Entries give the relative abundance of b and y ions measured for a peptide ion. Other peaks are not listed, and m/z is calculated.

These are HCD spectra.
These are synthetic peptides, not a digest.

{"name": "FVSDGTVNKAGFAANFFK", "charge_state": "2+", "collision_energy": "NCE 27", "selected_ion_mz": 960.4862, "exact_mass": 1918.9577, "x": [147.113, 247.144, 294.181, 607.272, 697.367, 736.388, 740.365, 793.902, 813.899, 837.418, 901.457, 972.494, 1019.516, 1100.589, 1214.632, 1313.700, 1471.769, 1479.723, 1673.828], "abundance": [236, 214, 210, 111, 191, 514, 112, 220, 163, 1000, 330, 415, 154, 165, 239, 194, 147, 112, 141], "assignment": ["y1", "b2", "y2", "b6", "y6", "y14 2+", "b15 2+", "y15 2+", "b16 2+", "y16 2+", "y8", "y9", "b10", "y10", "y11", "y12", "y14", "b15", "y16"]}

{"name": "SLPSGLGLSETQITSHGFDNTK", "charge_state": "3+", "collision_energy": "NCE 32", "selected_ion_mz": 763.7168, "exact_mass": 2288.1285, "x": [147.113, 201.123, 248.160, 362.203, 477.230, 624.299, 624.304, 674.828, 681.320, 739.350, 782.866, 818.379, 867.918, 905.411, 952.971, 996.487, 1006.459, 1045.013, 1119.543, 1348.649, 1564.724], "abundance": [619, 1000, 254, 334, 198, 294, 294, 279, 808, 276, 814, 521, 763, 628, 658, 662, 960, 613, 456, 385, 306], "assignment": ["y1", "b2", "y2", "y3", "y4", "y5", "y11 2+", "y12 2+", "y6", "y13 2+", "y14 2+", "y7", "y16 2+", "y8", "y18 2+", "y19 2+", "y9", "y20 2+", "y10", "y12", "y14"]}

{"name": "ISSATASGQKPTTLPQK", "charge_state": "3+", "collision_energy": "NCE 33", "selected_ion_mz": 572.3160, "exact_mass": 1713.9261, "x": [138.089, 147.113, 201.123, 275.171, 288.155, 359.193, 372.224, 392.732, 456.779, 460.240, 485.308, 520.809, 531.277, 549.319, 586.356, 592.835, 628.354, 678.878, 687.404, 714.396, 757.912, 784.456, 801.428, 803.389, 912.551, 931.484, 1028.537, 1040.610, 1097.631, 1184.663, 1230.632, 1255.700, 1356.748, 1427.785], "abundance": [2, 98, 383, 58, 16, 6, 1000, 69, 26, 5, 73, 4, 5, 66, 33, 232, 232, 373, 28, 208, 777, 412, 975, 5, 87, 5, 4, 22, 83, 94, 88, 40, 15, 4], "assignment": ["y2 2+", "y1", "b2", "y2", "b3", "b4", "y3", "y7 2+", "y8 2+", "b5", "y4", "y9 2+", "b6", "y10 2+", "y5", "y11 2+", "y12 2+", "y13 2+", "y6", "y14 2+", "y15 2+", "y7", "y16 2+", "b9", "y8", "b10", "b11", "y9", "y10", "y11", "b13", "y12", "y13", "y14"]}

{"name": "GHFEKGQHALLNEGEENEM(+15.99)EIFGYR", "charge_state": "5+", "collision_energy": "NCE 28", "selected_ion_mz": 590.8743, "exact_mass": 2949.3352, "x": [175.119, 195.088, 271.640, 328.182, 331.495, 338.182, 342.156, 369.189, 392.690, 392.703, 395.204, 406.884, 444.898, 461.220, 466.221, 471.199, 487.913, 496.738, 506.920, 530.742, 542.272, 549.934, 553.281, 587.763, 592.948, 599.294, 609.823, 630.962, 652.285, 655.356, 666.844, 673.977, 722.988, 722.997, 731.365, 745.317, 759.876, 766.003, 784.399, 824.397, 888.919, 921.433, 931.434, 945.940, 992.470, 1010.461, 1060.477, 1083.979, 1083.992, 1174.520, 1303.562], "abundance": [62, 129, 66, 22, 14, 38, 41, 19, 4, 4, 369, 13, 99, 27, 33, 23, 115, 117, 48, 7, 1000, 27, 297, 18, 13, 8, 227, 25, 15, 197, 291, 74, 27, 27, 110, 16, 101, 14, 160, 89, 47, 8, 39, 36, 9, 36, 18, 7, 7, 9, 5], "assignment": ["y1", "b2", "y4 2+", "y5 2+", "b9 3+", "y2", "b3", "b10 3+", "b7 2+", "y6 2+", "y3", "b11 3+", "b12 3+", "b8 2+", "y7 2+", "b4", "b13 3+", "b9 2+", "b14 3+", "y8 2+", "y4", "b15 3+", "b10 2+", "y9 2+", "b16 3+", "b5", "b11 2+", "b17 3+", "y10 2+", "y5", "b12 2+", "b18 3+", "b19 3+", "y18 3+", "b13 2+", "y12 2+", "b14 2+", "b20 3+", "y6", "b15 2+", "b16 2+", "b8", "y7", "b17 2+", "b9", "b18 2+", "y8", "b19 2+", "y18 2+", "y9", "y10"]}

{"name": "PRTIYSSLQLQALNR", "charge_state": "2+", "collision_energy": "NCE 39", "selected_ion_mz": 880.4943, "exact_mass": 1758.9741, "x": [175.119, 254.161, 289.162, 355.209, 402.246, 473.283, 523.785, 580.327, 601.342, 631.356, 679.875, 714.426, 718.388, 805.420, 831.968, 842.484, 918.504, 955.568, 1042.600, 1046.563, 1129.632, 1159.647, 1287.706, 1292.696, 1405.780, 1506.828], "abundance": [1000, 724, 189, 218, 69, 295, 228, 76, 246, 91, 65, 208, 56, 323, 168, 302, 387, 202, 408, 702, 784, 214, 143, 844, 323, 540], "assignment": ["y1", "b2", "y2", "b3", "y3", "y4", "b9 2+", "b10 2+", "y5", "b5", "b12 2+", "y6", "b6", "b7", "y14 2+", "y7", "b8", "y8", "y9", "b9", "y10", "b10", "b11", "y11", "y12", "y13"]}

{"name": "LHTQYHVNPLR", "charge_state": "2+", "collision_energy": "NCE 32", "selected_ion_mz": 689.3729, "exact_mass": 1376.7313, "x": [175.119, 251.150, 352.198, 368.217, 385.256, 499.299, 564.301, 598.367, 632.831, 735.426, 898.489, 1026.548, 1127.596], "abundance": [179, 1000, 95, 106, 157, 212, 263, 153, 403, 299, 347, 380, 858], "assignment": ["y1", "b2", "b3", "y6 2+", "y3", "y4", "y9 2+", "y5", "y10 2+", "y6", "y7", "y8", "y9"]}

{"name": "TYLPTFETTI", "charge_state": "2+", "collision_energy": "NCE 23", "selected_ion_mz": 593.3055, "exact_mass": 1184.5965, "x": [132.102, 233.150, 265.118, 334.197, 378.202, 463.240, 610.308, 723.371, 808.409, 852.414, 921.493, 953.461, 1054.509], "abundance": [372, 467, 1000, 116, 537, 113, 89, 139, 645, 152, 177, 190, 114], "assignment": ["y1", "y2", "b2", "y3", "b3", "y4", "y5", "b6", "y7", "b7", "y8", "b8", "b9"]}